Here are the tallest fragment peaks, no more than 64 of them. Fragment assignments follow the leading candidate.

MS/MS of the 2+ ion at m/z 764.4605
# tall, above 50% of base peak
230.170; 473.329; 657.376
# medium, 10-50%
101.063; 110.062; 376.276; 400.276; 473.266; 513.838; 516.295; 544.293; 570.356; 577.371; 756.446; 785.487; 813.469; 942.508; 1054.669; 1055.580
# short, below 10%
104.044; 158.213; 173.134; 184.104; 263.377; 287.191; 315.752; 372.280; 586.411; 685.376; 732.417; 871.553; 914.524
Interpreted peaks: {"whole tag": 230.170, "y2+": 473.329, "b4+": 657.376, "b7+": 942.508, "y1+": 376.276, "b2+": 400.276, "b6+": 813.469, "y3+": 586.411, "b1+": 287.191, "y6+": 871.553, "a2+": 372.280}
Proposed peptides:
1) [TMT6plex]-GLQEGVELPK[TMT6plex], very likely
Elemental formula: C63[13C]8H120N14[15N]2O20
Mass error: -0.6 ppm
Share of listed intensity explained: 55%
Backbone bonds with an ion: 7 of 9
Source protein: NF-kappa-B inhibitor-interacting Ras-like protein 1 (NKIRAS1, Q9NYS0)
Position in protein: 64-73
Observed mass: 1526.906 Da

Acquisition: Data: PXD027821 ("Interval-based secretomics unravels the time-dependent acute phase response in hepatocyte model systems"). Material from Homo sapiens was analysed. Experimental condition: material: secretome (cell culture supernatant). Peptides were generated by digestion with trypsin. Recorded on Q Exactive.